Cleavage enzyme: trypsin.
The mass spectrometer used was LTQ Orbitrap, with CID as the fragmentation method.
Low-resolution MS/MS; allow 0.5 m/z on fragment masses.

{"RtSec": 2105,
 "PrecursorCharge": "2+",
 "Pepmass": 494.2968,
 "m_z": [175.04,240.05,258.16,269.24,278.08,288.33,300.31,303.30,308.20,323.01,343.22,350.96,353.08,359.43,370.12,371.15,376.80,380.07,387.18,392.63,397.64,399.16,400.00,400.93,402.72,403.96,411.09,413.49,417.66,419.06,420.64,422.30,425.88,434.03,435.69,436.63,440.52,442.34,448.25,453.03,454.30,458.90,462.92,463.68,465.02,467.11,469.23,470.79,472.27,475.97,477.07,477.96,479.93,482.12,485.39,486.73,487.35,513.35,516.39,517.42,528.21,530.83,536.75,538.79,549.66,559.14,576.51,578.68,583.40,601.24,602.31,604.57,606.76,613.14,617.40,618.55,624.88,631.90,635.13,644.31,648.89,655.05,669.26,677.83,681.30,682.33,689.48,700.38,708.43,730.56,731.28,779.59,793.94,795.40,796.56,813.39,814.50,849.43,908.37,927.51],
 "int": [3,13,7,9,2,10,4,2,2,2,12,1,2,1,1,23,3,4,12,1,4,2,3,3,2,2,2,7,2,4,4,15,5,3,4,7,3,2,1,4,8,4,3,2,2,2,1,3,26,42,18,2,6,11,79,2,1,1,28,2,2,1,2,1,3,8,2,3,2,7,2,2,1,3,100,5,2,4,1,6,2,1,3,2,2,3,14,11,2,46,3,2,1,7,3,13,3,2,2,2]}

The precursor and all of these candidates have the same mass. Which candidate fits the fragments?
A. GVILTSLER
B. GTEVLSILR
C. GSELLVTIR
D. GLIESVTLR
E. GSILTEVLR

E. Matched b and y ions by option: 5 for A, 8 for B, 7 for C, 6 for D and 13 for E.

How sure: 99%
Assigned peaks: 175.04 -> y1; 240.05 -> b3-H2O; 258.16 -> b3; 288.33 -> y2; 343.22 -> a4; 371.15 -> b4; 387.18 -> y3; 422.30 -> y7++; 454.30 -> b5-H2O; 472.27 -> b5; 485.39 -> precursor-H2O++; 516.39 -> y4; 517.42 -> y4 iso1; 583.40 -> b6-H2O; 601.24 -> b6; 602.31 -> b6 iso1; 617.40 -> y5; 618.55 -> y5 iso1; 682.33 -> b7-H2O; 700.38 -> b7; 730.56 -> y6; 795.40 -> b8-H2O; 796.56 -> b8-H2O iso1; 813.39 -> b8; 814.50 -> b8 iso1